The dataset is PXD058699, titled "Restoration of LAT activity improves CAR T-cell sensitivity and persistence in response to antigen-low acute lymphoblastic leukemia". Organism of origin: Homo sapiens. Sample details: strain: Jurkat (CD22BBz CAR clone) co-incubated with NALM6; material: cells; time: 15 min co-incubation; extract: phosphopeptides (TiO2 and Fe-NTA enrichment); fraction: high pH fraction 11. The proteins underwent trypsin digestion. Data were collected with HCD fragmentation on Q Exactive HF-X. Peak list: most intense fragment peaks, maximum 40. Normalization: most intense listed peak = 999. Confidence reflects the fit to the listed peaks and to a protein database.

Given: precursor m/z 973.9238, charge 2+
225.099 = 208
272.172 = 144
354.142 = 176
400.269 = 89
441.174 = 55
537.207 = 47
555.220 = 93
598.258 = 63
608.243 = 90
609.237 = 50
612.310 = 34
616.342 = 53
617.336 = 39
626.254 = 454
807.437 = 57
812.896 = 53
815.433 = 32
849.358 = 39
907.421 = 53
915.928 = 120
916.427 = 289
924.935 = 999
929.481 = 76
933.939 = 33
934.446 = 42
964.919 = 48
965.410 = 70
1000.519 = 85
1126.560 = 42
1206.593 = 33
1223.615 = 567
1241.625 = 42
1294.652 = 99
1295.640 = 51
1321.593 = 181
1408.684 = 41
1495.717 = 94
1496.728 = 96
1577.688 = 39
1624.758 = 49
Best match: SHESNAPGS(ph)AGGQASEKPR
Estimated probability: 99%
Alternative assignments: none in contention
Modifications: phosphorylation on S9; Molecular formula: C74H120N27O33P; Theoretical neutral mass: 1945.8279 Da; Mass error: +2.6 ppm; Bonds covered: 11 of 18; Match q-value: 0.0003; Protein: Mitotic deacetylase-associated SANT domain protein (MIDEAS, Q6PJG2); Location: 988-1006; Residues whose order the peaks leave open: S1-H2, P7-S9, Q13-A14, S15-E16, P18-R19
Ion assignments: 225.099 -> b2; 272.172 -> y2; 354.142 -> b3; 400.269 -> y3; 441.174 -> b4; 537.207 -> b5-H2O; 555.220 -> b5; 598.258 -> a6; 608.243 -> b6-H2O; 612.310 -> y13-H3PO4++; 616.342 -> y5; 626.254 -> b6; 812.896 -> y17-H3PO4++; 815.433 -> y7; 849.358 -> b9-H3PO4; 924.935 -> p-H3PO4++; 929.481 -> y9; 964.919 -> p-H2O++; 965.410 -> p-NH3++; 1000.519 -> y10; 1126.560 -> y12-H3PO4; 1223.615 -> y13-H3PO4; 1294.652 -> y14-H3PO4; 1321.593 -> y13; 1408.684 -> y15-H3PO4; 1495.717 -> y16-H3PO4; 1496.728 -> y16-H3PO4 isotope; 1577.688 -> b17-H3PO4; 1624.758 -> y17-H3PO4